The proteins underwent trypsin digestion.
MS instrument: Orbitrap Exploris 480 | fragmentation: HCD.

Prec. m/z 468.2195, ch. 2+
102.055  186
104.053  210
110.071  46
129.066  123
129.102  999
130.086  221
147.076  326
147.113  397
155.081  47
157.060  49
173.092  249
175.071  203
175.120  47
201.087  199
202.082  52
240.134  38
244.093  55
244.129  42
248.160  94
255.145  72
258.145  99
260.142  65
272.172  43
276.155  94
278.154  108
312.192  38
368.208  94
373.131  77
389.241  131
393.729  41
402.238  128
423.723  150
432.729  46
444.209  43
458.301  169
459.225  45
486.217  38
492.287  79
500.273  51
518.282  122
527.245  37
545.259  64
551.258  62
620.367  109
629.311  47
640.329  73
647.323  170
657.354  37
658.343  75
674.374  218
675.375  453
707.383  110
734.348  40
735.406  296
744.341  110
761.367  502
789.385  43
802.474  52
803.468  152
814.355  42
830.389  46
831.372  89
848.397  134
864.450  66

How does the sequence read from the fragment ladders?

The precursor's neutral mass is 934.424 Da, given m/z 468.2195 and charge 2+.

The y series is read from the C-terminus and starts from water plus a proton (19.018):
y1 147.113: +128.095 = K
y2 276.155: +129.042 = E
y3 389.241: +113.086 = L/I
y4 518.282: +129.041 = E
y5 647.323: +129.041 = E
y6 761.367: +114.044 = N
y7 848.397: +87.030 = S
Final y -> MH+: 87.03 = S

The peptide comes out as SSNEELEK, calculated mass 934.424 Da. The masses do not tell L from I, so that choice is not read from the ladders.

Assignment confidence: 0.99
Peak labels: 102.055: E immonium, 129.102: y1-18, 130.086: y1-17, 147.076: a2, 147.113: y1, 157.060: b2-18, 175.071: b2, 258.145: y2-18, 276.155: y2, 389.241: y3, 486.217: int. NEEL, 500.273: y4-18, 518.282: y4, 629.311: y5-18, 647.323: y5, 744.341: y6-17, 761.367: y6, 830.389: y7-18, 831.372: y7-17, 848.397: y7
Likely also present: AEDKTIMK, charge 2, m/z 468.25; its peaks: 201.087: b2, 278.154: y2, 444.209: b4, 492.287: y4, 545.259: b5, 658.343: b6, 735.406: y6, 789.385: b7, 864.450: y7